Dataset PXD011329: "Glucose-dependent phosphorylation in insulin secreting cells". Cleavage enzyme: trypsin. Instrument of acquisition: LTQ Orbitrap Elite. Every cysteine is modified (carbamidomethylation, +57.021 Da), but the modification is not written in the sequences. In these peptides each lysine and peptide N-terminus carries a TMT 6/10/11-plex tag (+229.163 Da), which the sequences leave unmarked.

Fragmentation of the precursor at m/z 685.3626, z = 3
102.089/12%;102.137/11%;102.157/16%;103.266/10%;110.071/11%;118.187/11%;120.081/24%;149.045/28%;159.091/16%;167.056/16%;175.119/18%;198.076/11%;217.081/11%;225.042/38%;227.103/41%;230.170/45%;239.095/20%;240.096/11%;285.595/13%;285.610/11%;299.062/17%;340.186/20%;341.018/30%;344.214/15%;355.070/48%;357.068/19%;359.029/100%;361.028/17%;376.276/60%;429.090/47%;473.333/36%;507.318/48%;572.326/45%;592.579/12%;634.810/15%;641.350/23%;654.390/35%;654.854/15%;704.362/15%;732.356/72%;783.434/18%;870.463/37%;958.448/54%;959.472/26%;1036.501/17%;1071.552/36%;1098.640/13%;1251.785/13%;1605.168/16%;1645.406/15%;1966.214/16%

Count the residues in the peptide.
A total of 13 residues.

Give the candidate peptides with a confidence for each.
NLDCPELISEFMK
ID confidence: 99%

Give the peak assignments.
732.356 (b4), 376.276 (y1), 958.448 (b6), 507.318 (y2), 230.170 (whole tag), 572.326 (b3), 870.463 (y5), 1071.552 (b7), 654.390 (y3), 120.081 (Imm-F), 340.186 (internal PEL), 783.434 (y4), 344.214 (b1), 704.362 (a4)

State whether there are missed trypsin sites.
None.

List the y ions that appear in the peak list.
y1, y2, y3, y4 and y5.

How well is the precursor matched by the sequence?
The deviation from the calculated m/z of 685.3616 is +1.5 ppm.

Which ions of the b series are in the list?
b1, b3, b4, b6 and b7.